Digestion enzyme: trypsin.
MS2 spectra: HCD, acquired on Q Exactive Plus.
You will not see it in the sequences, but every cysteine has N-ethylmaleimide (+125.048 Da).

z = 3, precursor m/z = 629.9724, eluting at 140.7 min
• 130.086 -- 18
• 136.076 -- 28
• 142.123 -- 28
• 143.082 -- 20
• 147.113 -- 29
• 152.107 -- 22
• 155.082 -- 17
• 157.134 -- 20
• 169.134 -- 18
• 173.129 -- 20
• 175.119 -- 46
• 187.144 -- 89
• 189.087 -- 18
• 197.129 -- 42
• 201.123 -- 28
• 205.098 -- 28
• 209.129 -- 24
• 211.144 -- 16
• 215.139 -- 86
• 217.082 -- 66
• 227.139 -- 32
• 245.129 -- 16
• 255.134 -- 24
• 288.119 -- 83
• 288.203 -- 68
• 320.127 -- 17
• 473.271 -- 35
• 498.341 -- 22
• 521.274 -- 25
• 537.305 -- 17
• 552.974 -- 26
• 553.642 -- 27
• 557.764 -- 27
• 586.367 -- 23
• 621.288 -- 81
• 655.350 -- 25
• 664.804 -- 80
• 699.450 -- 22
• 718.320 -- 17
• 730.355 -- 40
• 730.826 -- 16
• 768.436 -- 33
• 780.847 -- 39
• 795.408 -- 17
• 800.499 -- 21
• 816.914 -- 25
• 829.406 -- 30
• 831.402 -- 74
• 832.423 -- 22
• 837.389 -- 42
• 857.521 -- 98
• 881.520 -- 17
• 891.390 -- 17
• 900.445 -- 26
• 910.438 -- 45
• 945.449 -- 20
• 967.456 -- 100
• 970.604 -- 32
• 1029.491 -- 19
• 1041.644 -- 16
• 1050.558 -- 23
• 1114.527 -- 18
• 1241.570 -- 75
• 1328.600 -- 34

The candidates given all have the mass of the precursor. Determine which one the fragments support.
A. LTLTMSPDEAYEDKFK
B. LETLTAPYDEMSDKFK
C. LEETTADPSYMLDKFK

LTLTMSPDEAYEDKFK, choice A.

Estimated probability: 0.99
Assigned peaks:
* 187.144 = a2
* 215.139 = b2
* 621.288 = y10 2+
* 664.804 = y11 2+
* 1241.570 = y10
* 197.129 = b2-H2O
* 837.389 = y14 2+
* 780.847 = y13 2+
* 1328.600 = y11
* 829.406 = y6
* 147.113 = y1
* 136.076 = immonium Y
* 900.445 = y7
* 1029.491 = y8
* 130.086 = y1-NH3
* 537.305 = y4
* 320.127 = int TMS